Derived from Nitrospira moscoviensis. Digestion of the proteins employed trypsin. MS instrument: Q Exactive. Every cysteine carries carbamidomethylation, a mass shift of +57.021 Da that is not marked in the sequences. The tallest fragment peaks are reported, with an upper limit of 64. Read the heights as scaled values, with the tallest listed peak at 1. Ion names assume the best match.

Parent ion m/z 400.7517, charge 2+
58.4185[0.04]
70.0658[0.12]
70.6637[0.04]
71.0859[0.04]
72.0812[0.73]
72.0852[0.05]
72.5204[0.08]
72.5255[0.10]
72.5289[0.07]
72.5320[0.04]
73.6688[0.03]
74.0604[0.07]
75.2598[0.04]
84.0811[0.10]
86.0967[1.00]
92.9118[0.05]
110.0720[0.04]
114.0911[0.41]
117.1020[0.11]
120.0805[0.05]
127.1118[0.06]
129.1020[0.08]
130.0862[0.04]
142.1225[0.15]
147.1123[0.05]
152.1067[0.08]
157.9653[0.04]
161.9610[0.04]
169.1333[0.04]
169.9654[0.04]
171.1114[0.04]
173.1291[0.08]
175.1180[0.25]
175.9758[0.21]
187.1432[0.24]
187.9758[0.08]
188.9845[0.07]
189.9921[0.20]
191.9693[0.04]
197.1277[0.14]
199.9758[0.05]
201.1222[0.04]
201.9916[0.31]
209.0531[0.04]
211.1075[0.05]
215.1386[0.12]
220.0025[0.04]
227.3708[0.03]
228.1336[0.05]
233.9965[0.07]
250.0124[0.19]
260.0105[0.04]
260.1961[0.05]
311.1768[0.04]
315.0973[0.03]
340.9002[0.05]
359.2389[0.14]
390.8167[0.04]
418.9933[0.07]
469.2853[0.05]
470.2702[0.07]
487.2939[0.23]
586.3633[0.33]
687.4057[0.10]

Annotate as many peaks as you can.
175.1180 → y(1)
359.2389 → y(3)
487.2939 → y(4)
586.3633 → y(5)
687.4057 → y(6)
215.1386 → b(2)
469.2853 → y(4)-18
470.2702 → y(4)-17
197.1277 → b(2)-18
187.1432 → a(2)
173.1291 → int. TV-28
201.1222 → int. TV
228.1336 → int. VQ
72.0812 → Imm-V
74.0604 → Imm-T
86.0967 → Imm-L/I

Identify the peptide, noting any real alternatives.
{"LTVQALR": "confident"}

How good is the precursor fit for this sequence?
m/z calculated: 400.7531. Resulting error: -3.4 ppm.

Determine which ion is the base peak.
Peak m/z 86.0967 -> Imm-L/I: the immonium ion of leucine or isoleucine.

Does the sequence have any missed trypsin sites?
It has none.